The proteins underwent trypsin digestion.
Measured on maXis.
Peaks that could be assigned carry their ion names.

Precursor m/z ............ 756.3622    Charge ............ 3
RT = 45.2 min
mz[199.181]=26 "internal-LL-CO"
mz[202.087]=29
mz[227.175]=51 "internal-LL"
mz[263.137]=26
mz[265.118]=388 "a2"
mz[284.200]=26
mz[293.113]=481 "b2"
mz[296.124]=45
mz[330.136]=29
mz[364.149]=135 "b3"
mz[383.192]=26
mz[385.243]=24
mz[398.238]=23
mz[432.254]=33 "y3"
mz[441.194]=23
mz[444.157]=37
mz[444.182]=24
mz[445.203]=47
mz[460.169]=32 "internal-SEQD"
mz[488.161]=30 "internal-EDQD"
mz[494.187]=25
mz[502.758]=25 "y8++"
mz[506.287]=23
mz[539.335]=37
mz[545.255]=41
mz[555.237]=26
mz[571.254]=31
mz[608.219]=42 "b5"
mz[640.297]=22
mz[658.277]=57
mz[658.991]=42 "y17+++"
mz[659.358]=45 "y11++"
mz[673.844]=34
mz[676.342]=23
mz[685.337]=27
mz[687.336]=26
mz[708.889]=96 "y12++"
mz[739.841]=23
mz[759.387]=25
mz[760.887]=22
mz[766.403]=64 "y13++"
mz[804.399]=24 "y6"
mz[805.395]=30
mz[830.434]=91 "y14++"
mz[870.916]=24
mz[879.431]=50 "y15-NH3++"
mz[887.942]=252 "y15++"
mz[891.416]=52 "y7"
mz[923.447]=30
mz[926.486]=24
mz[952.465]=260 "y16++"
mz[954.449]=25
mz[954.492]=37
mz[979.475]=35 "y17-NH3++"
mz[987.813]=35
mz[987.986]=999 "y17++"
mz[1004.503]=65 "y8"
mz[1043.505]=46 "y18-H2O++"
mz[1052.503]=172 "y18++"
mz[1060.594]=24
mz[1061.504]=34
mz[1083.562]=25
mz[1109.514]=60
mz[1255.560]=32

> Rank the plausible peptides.
YEAEDQDVSLLLSEQDREK, 0.99